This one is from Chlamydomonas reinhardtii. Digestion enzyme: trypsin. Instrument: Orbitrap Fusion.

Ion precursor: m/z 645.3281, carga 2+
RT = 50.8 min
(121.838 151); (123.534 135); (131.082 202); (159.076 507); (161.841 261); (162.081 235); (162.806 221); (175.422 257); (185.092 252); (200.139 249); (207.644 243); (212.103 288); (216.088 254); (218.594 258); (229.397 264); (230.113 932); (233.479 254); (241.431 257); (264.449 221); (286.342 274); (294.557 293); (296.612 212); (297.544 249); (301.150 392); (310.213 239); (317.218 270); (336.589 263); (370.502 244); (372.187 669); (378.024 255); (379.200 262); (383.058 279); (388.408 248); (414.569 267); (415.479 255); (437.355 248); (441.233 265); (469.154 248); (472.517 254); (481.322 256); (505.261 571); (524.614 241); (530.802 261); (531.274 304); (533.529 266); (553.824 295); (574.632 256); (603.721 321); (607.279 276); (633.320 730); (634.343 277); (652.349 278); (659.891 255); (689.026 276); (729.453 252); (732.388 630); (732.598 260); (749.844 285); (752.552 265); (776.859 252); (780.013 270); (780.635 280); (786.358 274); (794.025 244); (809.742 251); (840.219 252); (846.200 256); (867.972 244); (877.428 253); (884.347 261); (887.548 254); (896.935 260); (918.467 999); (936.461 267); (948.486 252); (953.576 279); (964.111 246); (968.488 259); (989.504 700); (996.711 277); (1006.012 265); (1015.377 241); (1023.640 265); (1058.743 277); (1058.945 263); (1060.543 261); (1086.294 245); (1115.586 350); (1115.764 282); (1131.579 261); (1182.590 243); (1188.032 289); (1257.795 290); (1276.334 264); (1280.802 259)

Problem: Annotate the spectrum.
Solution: {"y4": 505.261, "y5": 633.320, "y6": 732.388, "y7": 918.467, "y8": 989.504, "y9": 1060.543, "y10": 1131.579, "b2": 159.076, "b3": 230.113, "b4": 301.150, "b5": 372.187, "b3-H2O": 212.103, "a2": 131.082}

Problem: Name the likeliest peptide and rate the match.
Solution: SAAAAWVQTQEK - 99%

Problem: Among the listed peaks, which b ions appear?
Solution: b2, b3, b4 and b5.

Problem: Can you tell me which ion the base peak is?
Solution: What appears at m/z 918.467 is y7, namely the last 7 residues (WVQTQEK), charge 1+.

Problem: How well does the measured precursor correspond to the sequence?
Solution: Expected m/z 645.3279; deviation +0.4 ppm.

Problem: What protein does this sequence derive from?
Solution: Uncharacterized protein (CHLRE_06g283850v5, A0A2K3DPZ5), residues 579 to 590.